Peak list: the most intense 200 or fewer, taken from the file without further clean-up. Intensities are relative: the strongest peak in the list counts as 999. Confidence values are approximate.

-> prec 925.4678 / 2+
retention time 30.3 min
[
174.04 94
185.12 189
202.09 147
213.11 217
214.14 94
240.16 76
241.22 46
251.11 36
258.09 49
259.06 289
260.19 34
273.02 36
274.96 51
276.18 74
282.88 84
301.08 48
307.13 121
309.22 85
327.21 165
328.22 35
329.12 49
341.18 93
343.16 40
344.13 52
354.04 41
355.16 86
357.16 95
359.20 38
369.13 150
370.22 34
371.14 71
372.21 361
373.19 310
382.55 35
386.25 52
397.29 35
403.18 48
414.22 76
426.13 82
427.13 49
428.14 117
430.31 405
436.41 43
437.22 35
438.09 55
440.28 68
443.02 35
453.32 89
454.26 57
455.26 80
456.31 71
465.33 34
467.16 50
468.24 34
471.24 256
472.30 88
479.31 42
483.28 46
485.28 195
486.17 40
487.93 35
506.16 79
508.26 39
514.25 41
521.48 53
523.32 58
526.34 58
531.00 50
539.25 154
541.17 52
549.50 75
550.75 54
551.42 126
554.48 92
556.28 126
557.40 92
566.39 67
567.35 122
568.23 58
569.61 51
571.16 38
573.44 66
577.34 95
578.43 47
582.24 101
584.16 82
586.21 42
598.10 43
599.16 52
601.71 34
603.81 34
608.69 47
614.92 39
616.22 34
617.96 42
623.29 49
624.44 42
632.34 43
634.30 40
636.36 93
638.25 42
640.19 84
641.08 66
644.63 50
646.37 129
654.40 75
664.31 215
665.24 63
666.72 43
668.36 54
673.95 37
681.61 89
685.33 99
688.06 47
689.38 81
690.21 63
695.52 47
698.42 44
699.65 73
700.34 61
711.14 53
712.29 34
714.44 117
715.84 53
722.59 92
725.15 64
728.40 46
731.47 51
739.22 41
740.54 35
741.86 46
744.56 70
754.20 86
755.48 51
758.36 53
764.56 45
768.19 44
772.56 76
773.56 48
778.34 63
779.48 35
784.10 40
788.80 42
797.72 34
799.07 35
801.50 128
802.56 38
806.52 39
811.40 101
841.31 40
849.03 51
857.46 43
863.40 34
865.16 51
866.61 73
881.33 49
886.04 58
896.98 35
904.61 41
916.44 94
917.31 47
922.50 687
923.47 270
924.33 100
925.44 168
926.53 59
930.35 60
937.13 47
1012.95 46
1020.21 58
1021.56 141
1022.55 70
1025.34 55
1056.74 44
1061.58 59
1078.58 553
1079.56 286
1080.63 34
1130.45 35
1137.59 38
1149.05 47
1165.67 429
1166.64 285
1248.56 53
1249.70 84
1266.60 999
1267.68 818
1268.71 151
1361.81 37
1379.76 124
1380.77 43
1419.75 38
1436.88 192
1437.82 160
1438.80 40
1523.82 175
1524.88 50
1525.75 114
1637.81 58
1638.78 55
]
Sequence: LVNSGITSGVGSNSFGPEK [99%]
Calculated mass: 1848.9218 Da | Error: -0.4 ppm | Share of listed intensity explained: 49% | Cleavages seen: 14 of 18 | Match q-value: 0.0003 | Protein's organism: Ruminiclostridium cellulolyticum | Observed mass: 1848.921 Da | Order taken from the database: L1-V2, G11-S12, G16-P17, E18-K19
Peak identities: 185.12 is a2; 213.11 is b2; 276.18 is y2; 309.22 is b3-H2O; 327.21 is b3; 355.16 is y3-H2O; 386.25 is a4; 397.29 is b4-NH3; 414.22 is b4; 430.31 is y4; 453.32 is b5-H2O; 471.24 is b5; 472.30 is b5 M+1; 556.28 is a6; 566.39 is b6-H2O; 567.35 is b6-NH3; 568.23 is b6-NH3 M+1; 577.34 is y5; 578.43 is y5 M+1; 584.16 is b6; 646.37 is y6-H2O; 664.31 is y6; 665.24 is y6 M+1; 668.36 is b7-NH3; 685.33 is b7; 755.48 is b8-NH3; 772.56 is b8; 773.56 is b8 M+1; 778.34 is y7; 779.48 is y7 M+1; 801.50 is a9; 811.40 is b9-H2O; 916.44 is parent-H2O++; 922.50 is y9; 923.47 is y9 M+1; 1021.56 is y10; 1022.55 is y10 M+1; 1078.58 is y11; 1079.56 is y11 M+1; 1165.67 is y12; 1166.64 is y12 M+1; 1249.70 is y13-NH3; 1266.60 is y13; 1267.68 is y13 M+1; 1379.76 is y14; 1380.77 is y14 M+1; 1436.88 is y15; 1437.82 is y15 M+1; 1523.82 is y16; 1524.88 is y16 M+1; 1637.81 is y17; 1638.78 is y17 M+1

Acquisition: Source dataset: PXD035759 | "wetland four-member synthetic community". Sample details: organism: Ruminiclostridium cellulolyticum + Desulfovibrio vulgaris + Methanospirillum hungatei + Methanosaeta concilii; strain: H10 + Hildenborough + JF-1 + GP6; material: cells (quad-culture cell pellet); medium: modified VM medium with 10 g/L cellulose. The digesting enzyme was trypsin. Instrument: LTQ Orbitrap Elite (fragmentation by HCD). Fragments were measured at unit resolution, so match them within 0.5 m/z.